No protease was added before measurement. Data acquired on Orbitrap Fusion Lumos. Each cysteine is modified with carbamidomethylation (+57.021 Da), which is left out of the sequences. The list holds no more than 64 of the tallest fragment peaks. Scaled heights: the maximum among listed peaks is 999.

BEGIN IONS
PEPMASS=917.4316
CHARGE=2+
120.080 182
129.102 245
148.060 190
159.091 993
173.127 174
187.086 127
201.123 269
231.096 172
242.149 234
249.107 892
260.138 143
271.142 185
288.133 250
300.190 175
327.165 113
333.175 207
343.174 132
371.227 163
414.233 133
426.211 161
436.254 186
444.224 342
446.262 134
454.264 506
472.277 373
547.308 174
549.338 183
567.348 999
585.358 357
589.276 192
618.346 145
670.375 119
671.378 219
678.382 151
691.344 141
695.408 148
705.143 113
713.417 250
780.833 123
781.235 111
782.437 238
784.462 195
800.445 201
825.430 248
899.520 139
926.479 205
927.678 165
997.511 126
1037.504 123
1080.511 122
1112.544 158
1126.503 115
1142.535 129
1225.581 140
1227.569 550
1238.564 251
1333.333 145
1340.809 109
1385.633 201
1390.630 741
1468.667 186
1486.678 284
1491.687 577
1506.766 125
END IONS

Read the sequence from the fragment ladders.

A neutral mass of 1832.849 Da follows from the precursor at m/z 917.4316 with charge 2+.

From the C-terminus, the y series, with water plus one proton (19.018) as its origin:
y1 148.060: +129.042 = E
y2 249.107: +101.047 = T
y? 825.430: +576.323 = a gap, not read here
y? 926.479: +101.049 = T
y? 997.511: +71.032 = A
y? 1112.544: +115.033 = D
y? 1227.569: +115.025 = D
y? 1390.630: +163.061 = Y
y? 1491.687: +101.057 = T
End of the y ladder to MH+: 342.17 = a gap consistent with R + W

b ladder (N-terminus first), start = proton (1.007):
b? 343.174: +342.167 = a gap consistent with R + W
b? 444.224: +101.050 = T
b? 1238.564: +794.340 = a gap, not read here
b? 1385.633: +147.069 = F
b? 1486.678: +101.045 = T
From the final b ion to the full peptide (MH+, water subtracted): 329.17 = a gap, not read here

Given the precursor mass, the b ion at 1238.564 and the y ion at 825.430 break bonds that are 229.13 apart: a gap consistent with K + T
Given the precursor mass, the b ion at 1486.678 and the y ion at 249.107 break bonds that are 99.08 apart: V

These steps get as far as <gap 342.167>TYDDAT<gap 229.13>FTVTE, leaving the gaps open.

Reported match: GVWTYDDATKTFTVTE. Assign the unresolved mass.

GVW weighs 342.169, for the gap of 342.167.
KT weighs 229.143, for the gap of 229.13.
Whole peptide: calculated 1832.847 Da, measured 1832.849.

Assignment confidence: near certain
Fragment matches:
m/z 120.080: Imm-F
m/z 129.102: a2
m/z 148.060: y1
m/z 159.091: Imm-W
m/z 173.127: internal TV-CO
m/z 201.123: internal TV
m/z 231.096: y2-H2O
m/z 249.107: y2
m/z 260.138: internal WT-CO
m/z 288.133: internal WT
m/z 343.174: b3
m/z 426.211: b4-H2O
m/z 444.224: b4
m/z 589.276: b5-H2O
m/z 825.430: y7
m/z 926.479: y8
m/z 997.511: y9
m/z 1112.544: y10
m/z 1227.569: y11
m/z 1238.564: b11
m/z 1385.633: b12
m/z 1390.630: y12
m/z 1468.667: b13-H2O
m/z 1486.678: b13
m/z 1491.687: y13